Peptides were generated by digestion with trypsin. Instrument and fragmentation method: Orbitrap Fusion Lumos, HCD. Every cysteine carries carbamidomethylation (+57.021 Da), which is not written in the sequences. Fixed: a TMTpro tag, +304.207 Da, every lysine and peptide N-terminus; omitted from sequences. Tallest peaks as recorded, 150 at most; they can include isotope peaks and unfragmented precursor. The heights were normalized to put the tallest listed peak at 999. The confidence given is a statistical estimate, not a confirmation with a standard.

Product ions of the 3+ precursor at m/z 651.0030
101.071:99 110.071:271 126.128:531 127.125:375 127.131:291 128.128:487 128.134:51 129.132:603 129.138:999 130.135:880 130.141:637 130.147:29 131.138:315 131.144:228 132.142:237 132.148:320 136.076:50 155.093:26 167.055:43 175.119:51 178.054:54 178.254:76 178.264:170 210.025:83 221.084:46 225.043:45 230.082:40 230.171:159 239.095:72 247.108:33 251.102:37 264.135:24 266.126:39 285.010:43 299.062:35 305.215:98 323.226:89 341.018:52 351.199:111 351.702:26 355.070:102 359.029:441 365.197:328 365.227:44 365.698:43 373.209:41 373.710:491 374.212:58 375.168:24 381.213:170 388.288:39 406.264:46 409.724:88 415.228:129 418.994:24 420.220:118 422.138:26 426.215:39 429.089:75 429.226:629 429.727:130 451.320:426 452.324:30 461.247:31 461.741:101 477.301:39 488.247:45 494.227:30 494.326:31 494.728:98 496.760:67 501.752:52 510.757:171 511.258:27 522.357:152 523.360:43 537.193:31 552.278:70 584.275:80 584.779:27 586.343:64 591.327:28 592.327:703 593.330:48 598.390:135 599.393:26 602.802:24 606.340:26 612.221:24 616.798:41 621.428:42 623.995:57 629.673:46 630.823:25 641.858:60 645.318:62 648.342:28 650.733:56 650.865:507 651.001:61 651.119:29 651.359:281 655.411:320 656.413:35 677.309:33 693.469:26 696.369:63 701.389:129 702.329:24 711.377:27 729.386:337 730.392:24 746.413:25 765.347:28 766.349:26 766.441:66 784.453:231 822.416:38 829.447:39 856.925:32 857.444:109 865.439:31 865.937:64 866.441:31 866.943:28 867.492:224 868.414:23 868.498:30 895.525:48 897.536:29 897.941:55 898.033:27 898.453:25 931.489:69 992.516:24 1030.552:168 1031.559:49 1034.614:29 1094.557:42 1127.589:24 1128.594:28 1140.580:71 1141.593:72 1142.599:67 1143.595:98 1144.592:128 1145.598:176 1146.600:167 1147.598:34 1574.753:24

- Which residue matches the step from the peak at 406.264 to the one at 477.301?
  A gap of 71.037 fits alanine (A), residue mass 71.037.

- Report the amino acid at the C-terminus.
  Residue: lysine (K).

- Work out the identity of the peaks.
  * 101.071 = Q immonium
* 110.071 = H immonium
* 126.128 = tag reporter
* 127.125 = tag reporter
* 127.131 = tag reporter
* 128.128 = tag reporter
* 128.134 = tag reporter
* 129.132 = tag reporter
* 129.138 = tag reporter
* 130.135 = tag reporter
* 130.141 = tag reporter
* 130.147 = tag reporter
* 131.138 = tag reporter
* 131.144 = tag reporter
* 132.142 = tag reporter
* 132.148 = tag reporter
* 136.076 = Y immonium
* 266.126 = internal HQ
* 305.215 = cleaved tag
* 365.197 = b4^2
* 365.698 = b4^2 13C
* 406.264 = b1
* 420.220 = b5-18^2
* 429.226 = b5^2
* 429.727 = b5^2 13C
* 451.320 = y1
* 452.324 = y1 13C
* 477.301 = b2
* 501.752 = b6-18^2
* 510.757 = b6^2
* 511.258 = b6^2 13C
* 584.275 = b7^2
* 584.779 = b7^2 13C
* 592.327 = b3
* 593.330 = b3 13C
* 598.390 = y2
* 599.393 = y2 13C
* 602.802 = y7-18^2
* 629.673 = precursor-64^3
* 651.001 = precursor^3
* 655.411 = y3
* 656.413 = y3 13C
* 677.309 = b9^2
* 701.389 = a4
* 711.377 = b4-18
* 729.386 = b4
* 730.392 = b4 13C
* 766.441 = y4-18
* 784.453 = y4
* 829.447 = a5
* 857.444 = b5
* 867.492 = y5-64
* 868.498 = y5-64 13C
* 931.489 = y5
* 1030.552 = y6-64
* 1031.559 = y6-64 13C
* 1094.557 = y6

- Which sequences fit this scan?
  TADHQYM[Oxidation]EGFK
Confidence in the match: 0.99

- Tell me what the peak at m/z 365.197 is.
  You are looking at b4^2 at m/z 365.197, which corresponds to the first 4 residues (TADH), charge 2+.

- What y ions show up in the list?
  y1, y2, y3, y4, y5 and y6.

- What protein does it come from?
  Hsp90 co-chaperone Cdc37 (Cdc37, Q61081), residues 244 to 254.